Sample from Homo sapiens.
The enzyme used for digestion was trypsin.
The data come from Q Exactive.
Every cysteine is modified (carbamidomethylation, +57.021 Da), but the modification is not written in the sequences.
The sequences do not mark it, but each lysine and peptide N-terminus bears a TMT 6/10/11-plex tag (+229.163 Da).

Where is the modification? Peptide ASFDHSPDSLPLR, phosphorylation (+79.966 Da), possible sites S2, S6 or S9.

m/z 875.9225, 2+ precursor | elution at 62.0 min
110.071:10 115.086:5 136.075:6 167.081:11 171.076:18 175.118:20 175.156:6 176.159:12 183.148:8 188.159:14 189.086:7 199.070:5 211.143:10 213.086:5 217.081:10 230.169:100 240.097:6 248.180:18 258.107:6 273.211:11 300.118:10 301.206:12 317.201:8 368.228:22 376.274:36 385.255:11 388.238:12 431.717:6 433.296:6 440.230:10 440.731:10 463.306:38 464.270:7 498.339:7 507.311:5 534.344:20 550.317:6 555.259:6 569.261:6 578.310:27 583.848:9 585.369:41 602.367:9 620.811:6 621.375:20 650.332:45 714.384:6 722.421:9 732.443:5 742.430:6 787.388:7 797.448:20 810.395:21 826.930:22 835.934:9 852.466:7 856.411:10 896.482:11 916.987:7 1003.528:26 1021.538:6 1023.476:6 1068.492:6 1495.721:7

The modification is assigned to S6: ASFDHS[+79.9663]PDSLPLR. The evidence from y5 at 585.369 and y7 at 797.448 fits S6 and not S9. A modification at S6 accounts for b2 at 388.238, b4 at 650.332 and b5 at 787.388, whereas one at S2 does not.

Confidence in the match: secure, 99%
Explained peaks:
imm. H: 110.071
y1: 175.118
whole tag: 230.169
a1: 273.211
internal PDS: 300.118
b1: 301.206
y3-17: 368.228
y3: 385.255
b2: 388.238
y4: 498.339
a3: 507.311
y5: 585.369
b4: 650.332
b5: 787.388
y7: 797.448
prec-98(2+): 826.930
b6-98: 856.411
y9-98: 1003.528
b8-98: 1068.492